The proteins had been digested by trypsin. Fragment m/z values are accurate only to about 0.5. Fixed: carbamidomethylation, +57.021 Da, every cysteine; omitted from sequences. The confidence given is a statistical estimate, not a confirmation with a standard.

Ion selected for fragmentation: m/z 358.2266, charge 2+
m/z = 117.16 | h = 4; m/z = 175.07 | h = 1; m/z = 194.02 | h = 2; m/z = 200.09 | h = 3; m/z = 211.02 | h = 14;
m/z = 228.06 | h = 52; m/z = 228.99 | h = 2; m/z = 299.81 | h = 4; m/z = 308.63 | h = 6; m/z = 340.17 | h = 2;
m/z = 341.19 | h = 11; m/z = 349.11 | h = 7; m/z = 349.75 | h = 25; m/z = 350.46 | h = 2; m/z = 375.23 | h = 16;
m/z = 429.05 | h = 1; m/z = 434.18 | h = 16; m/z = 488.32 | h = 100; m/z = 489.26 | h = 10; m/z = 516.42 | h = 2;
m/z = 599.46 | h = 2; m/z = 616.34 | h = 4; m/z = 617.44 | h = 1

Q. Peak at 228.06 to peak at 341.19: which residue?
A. The interval measures 113.13 and matches leucine or isoleucine (L/I), residue mass 113.08.

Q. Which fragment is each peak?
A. 175.07 -> y1 +R; 375.23 -> y3 +TV; 488.32 -> y4 +L; 228.06 -> b3 +AGV; 341.19 -> b4 +L; 200.09 -> a3; 349.11 -> prec-H2O++; 489.26 -> y4 iso1

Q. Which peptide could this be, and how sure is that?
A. AGVLTVR
Match probability: 90%

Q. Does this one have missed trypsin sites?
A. No missed sites.